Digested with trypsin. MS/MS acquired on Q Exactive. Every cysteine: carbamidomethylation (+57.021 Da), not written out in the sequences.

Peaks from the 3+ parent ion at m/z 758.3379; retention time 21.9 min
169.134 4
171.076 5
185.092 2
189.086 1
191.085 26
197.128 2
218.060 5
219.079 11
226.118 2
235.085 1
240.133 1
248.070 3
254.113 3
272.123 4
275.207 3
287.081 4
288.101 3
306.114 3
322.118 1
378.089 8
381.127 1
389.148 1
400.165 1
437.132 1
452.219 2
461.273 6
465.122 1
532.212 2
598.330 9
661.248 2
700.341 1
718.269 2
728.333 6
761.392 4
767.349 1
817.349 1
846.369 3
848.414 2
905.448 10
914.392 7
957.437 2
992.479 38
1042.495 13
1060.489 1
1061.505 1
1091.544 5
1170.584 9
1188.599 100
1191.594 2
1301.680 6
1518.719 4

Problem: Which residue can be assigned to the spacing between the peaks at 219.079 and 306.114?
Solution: The gap equals 87.035 and corresponds to serine (S), which has a residue mass of 87.032.

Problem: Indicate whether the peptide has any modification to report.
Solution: None.

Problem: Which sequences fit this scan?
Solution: SMSTTSCGCLPVSGSYHGEKK
P(correct): 0.99

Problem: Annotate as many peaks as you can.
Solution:
275.207  y2
461.273  y4
598.330  y5
761.392  y6
905.448  y8
992.479  y9
1091.544  y10
1188.599  y11
1301.680  y12
1518.719  y14
219.079  b2
306.114  b3
1170.584  y11-H2O
288.101  b3-H2O
389.148  b4-H2O
191.085  a2
169.134  int(PV-CO)
171.076  int(ST-H2O)
189.086  int(ST)
197.128  int(PV)
218.060  int(CG)
248.070  int(SC)
378.089  int(CGC)
465.122  int(SCGC)

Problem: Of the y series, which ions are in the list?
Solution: y2, y4, y5, y6, y8, y9, y10, y11, y12 and y14.

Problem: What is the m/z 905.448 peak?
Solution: The peak at m/z 905.448 is assigned to y8, which represents the last 8 residues (GSYHGEKK), charge 1+.

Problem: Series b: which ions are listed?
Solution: b2 and b3.

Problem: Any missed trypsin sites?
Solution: The enzyme failed to cut after K20, giving a count of 1.